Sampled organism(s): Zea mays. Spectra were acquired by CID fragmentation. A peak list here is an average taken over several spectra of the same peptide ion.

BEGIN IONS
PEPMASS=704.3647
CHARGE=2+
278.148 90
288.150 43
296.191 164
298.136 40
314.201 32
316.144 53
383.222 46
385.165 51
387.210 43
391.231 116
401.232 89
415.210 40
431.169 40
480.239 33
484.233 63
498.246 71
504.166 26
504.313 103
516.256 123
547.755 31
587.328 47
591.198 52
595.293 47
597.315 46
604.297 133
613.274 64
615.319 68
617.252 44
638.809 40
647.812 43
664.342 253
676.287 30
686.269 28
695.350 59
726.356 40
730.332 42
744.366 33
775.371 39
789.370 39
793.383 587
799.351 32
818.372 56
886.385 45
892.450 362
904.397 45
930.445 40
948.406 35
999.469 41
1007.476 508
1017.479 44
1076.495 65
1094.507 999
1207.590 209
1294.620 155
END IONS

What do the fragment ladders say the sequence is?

Neutral precursor mass: 1406.715 Da, from m/z 704.3647 at charge 2+.

From the C-terminus, the y series, with water plus one proton (19.018) as its origin:
y2 278.148: +259.130 = tentatively C + R, or K + M, order unknown
y3 391.231: +113.083 = L/I
y4 504.313: +113.082 = L/I
y ion 664.342: +160.029 = tentatively C + G, order unknown
y ion 793.383: +129.041 = E
y ion 892.450: +99.067 = V
y ion 1007.476: +115.026 = D
y ion 1094.507: +87.031 = S
y ion 1207.590: +113.083 = L/I
y ion 1294.620: +87.030 = S
Between the last y ion and the whole peptide (MH+): 113.10 = L/I

b fragments, read from the N-terminus, starting with one proton (1.007):
b ion 314.201: +313.194 = a gap (residues unknown)
b ion 401.232: +87.031 = S
b ion 516.256: +115.024 = D
b ion 615.319: +99.063 = V
b ion 744.366: +129.047 = E
b ion 904.397: +160.031 = tentatively C + G, order unknown
b ion 1017.479: +113.082 = L/I
What remains between the final b ion and the whole peptide (MH+, less water)? 372.23 = a gap (residues unknown)

Partial sequence: LSLSDVE<160.031>LL<259.130>. Read L as L or I.

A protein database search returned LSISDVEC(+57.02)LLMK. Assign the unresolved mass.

- C(+57.02): calculated 160.031, observed 160.031
- MK: calculated 259.135, observed 259.130
The whole peptide comes to 1406.715 Da, against 1406.715 measured.

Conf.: 99%
Ion assignments:
278.148  y2
288.150  SIS internal
296.191  b3-H2O
298.136  ISD-H2O internal
314.201  b3
316.144  ISD internal
383.222  b4-H2O
391.231  y3
401.232  b4
415.210  ISDV internal
431.169  SDVE internal
498.246  b5-H2O
504.166  DVEC(+57.02) internal
504.313  y4
516.256  b5
547.755  y9(2+)
587.328  a6
595.293  y10-H2O(2+)
597.315  b6-H2O
604.297  y10(2+)
615.319  b6
638.809  y11-H2O(2+)
647.812  y11(2+)
664.342  y5
695.350  precursor-H2O(2+)
726.356  b7-H2O
744.366  b7
775.371  y6-H2O
793.383  y6
886.385  b8-H2O
892.450  y7
904.397  b8
999.469  b9-H2O
1007.476  y8
1017.479  b9
1076.495  y9-H2O
1094.507  y9
1207.590  y10
1294.620  y11